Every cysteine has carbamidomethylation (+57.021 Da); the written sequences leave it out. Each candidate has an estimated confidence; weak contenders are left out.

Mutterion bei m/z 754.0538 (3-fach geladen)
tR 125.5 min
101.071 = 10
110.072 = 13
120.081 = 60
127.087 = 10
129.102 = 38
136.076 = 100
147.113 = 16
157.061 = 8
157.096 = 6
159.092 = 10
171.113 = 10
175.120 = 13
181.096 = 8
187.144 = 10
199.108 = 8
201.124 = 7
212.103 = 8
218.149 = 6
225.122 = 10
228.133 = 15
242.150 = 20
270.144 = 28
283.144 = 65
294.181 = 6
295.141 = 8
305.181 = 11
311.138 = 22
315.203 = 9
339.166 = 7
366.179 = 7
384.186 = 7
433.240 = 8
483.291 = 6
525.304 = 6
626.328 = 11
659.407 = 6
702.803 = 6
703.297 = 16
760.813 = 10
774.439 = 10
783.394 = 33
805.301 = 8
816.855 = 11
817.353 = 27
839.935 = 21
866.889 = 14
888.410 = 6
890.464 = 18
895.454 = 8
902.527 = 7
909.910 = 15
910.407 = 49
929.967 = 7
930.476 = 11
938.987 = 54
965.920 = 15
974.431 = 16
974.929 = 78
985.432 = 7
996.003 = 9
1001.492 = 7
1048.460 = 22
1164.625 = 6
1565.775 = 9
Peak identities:
- imm. Q, 101.071
- imm. F, 120.081
- y1-H2O, 129.102
- y1, 147.113
- b1, 157.061
- y2-NH3, 201.124
- y2, 218.149
- a2, 242.150
- b2, 270.144
- y3, 305.181
- b3-H2O, 366.179
- b3, 384.186
- y4, 433.240
- y9++, 525.304
- y17+++, 626.328
- y6, 659.407
- y7, 774.439
- y14++, 783.394
- y15++, 839.935
- y16++, 890.464
- y8, 902.527
- y17-NH3++, 930.476
- y17++, 938.987
- y18++, 996.003
- y10, 1164.625
- y14, 1565.775
Possible peptides: {"[+27.9949]-QINPTLGSQEDFKDLLQSAK": "highly likely, 90%"}
Elemental formula: C98H158N26O35 | Calculated monoisotopic mass: 2259.1383 Da | Error: +0.6 ppm | Share of listed intensity explained: 39% | Bond coverage: 15 of 19 | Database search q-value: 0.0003 | Organism: Mus musculus

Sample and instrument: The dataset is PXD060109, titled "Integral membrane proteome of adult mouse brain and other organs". Species: Mus musculus. The sample: genotype: wild type; material: intestine; extract: integral membrane fraction (carbonate-extracted); time: adult. Proteins were digested with trypsin.